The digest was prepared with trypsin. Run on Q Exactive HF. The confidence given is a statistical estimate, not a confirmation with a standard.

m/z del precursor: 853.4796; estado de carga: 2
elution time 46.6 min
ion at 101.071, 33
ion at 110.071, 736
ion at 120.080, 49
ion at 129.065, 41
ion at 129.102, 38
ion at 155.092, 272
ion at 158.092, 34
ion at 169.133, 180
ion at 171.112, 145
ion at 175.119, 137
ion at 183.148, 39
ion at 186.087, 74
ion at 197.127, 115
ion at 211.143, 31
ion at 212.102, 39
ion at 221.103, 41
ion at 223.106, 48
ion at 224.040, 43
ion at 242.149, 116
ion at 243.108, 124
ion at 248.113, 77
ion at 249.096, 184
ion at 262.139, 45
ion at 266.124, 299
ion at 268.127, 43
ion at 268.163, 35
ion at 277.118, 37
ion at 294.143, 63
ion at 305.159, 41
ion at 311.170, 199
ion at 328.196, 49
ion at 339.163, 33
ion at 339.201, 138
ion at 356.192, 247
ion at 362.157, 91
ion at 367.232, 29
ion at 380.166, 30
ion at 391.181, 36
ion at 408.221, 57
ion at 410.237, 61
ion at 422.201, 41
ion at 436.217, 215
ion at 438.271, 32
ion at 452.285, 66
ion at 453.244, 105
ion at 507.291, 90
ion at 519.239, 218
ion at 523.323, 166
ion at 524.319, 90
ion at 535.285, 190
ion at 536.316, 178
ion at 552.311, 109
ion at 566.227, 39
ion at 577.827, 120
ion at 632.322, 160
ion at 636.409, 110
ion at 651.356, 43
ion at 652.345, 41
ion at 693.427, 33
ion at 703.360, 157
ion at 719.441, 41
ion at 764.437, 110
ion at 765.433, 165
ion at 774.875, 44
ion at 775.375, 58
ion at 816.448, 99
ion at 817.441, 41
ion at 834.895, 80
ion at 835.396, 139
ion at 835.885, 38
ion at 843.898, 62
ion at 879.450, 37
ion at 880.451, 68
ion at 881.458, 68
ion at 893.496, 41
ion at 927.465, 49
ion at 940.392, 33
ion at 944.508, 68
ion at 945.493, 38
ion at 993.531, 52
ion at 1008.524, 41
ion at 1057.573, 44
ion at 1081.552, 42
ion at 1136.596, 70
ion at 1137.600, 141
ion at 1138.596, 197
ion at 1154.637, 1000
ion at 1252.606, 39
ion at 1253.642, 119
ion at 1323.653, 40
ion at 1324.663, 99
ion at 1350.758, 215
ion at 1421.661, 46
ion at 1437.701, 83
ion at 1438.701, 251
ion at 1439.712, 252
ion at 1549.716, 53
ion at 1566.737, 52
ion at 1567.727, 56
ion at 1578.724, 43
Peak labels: 262.14 = y2 | 391.18 = y3 | 519.24 = y5 | 632.32 = y6 | 703.36 = y7 | 816.45 = y8 | 944.51 = y9 | 1154.64 = y11 | 577.83 = y11++ | 1350.76 = y13 | 171.11 = b2 | 242.15 = b3 | 356.19 = b4 | 453.24 = b5 | 552.31 = b6 | 129.10 = y1-H2O | 1137.60 = y11-NH3 | 339.16 = b4-NH3 | 436.22 = b5-NH3 | 535.29 = b6-NH3 | 328.20 = a4 | 524.32 = a6 | 243.11 = int(GAN) | 311.17 = int(NPV) | 339.20 = int(PLQ) | 408.22 = int(NPVP) | 438.27 = int(VPLQ) | 452.29 = int(PLQL) | 523.32 = int(PLQLA) | 636.41 = int(PLQLAI) | 101.07 = imm Q | 1138.60 = y11-NH3 13C
Likeliest peptide: LGANPVPLQLAIGAEDK - 99%
Modifications: none | Molecular formula: C76H128N20O24 | Mass error: +2.1 ppm | Cleavages seen: 12 of 16 | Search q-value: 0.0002 | Observed mass: 1704.945 Da